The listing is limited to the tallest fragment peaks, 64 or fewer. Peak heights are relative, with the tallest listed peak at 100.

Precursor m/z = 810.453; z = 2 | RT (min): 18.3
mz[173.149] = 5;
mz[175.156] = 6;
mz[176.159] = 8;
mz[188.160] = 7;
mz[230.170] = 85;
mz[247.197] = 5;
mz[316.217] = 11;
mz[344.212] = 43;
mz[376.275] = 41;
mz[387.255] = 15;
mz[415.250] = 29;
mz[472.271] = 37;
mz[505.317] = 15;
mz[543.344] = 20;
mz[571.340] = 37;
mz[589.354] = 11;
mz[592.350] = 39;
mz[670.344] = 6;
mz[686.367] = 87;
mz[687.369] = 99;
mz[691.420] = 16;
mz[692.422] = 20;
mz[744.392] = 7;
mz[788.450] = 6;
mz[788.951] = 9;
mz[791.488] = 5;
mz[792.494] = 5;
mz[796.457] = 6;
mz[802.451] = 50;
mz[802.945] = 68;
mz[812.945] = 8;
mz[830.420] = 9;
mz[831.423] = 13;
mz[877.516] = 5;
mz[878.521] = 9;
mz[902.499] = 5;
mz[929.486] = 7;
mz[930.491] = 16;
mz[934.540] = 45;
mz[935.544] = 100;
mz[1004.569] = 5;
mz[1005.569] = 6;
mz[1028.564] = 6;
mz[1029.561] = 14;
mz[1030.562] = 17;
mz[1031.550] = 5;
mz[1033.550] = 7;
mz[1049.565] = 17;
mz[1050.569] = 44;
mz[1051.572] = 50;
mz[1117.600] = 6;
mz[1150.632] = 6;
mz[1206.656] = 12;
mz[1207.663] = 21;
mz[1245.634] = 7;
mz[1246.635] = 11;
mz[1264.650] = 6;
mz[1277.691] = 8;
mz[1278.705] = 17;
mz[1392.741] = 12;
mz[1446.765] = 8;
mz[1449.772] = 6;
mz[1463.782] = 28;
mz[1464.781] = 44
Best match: [TMT6plex]-NAGVN[Deamidated]GSVVSEK[TMT6plex]
Est. probability: 99%
Formula: C63[13C]8H120N16[15N]2O24
Calculated mass: 1618.8932 Da
Neutral mass: 1618.891 Da
Residues whose order the peaks leave open: none
Identified fragments:
* 230.17 = whole tag
* 316.22 = a1
* 344.21 = b1
* 376.28 = y1
* 387.26 = a2
* 415.25 = b2
* 472.27 = b3
* 505.32 = y2
* 543.34 = a4
* 571.34 = b4
* 592.35 = y3
* 686.37 = b5
* 691.42 = y4
* 830.42 = b7
* 877.52 = y6
* 929.49 = b8
* 934.54 = y7
* 1028.56 = b9
* 1031.55 = y8-H2O
* 1049.57 = y8

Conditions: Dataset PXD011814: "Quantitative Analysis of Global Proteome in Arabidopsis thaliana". Sample origin: Arabidopsis thaliana. Experimental condition: material: seedling. Proteolytic enzyme: trypsin. Instrument used: Q Exactive. Fragmentation used: HCD.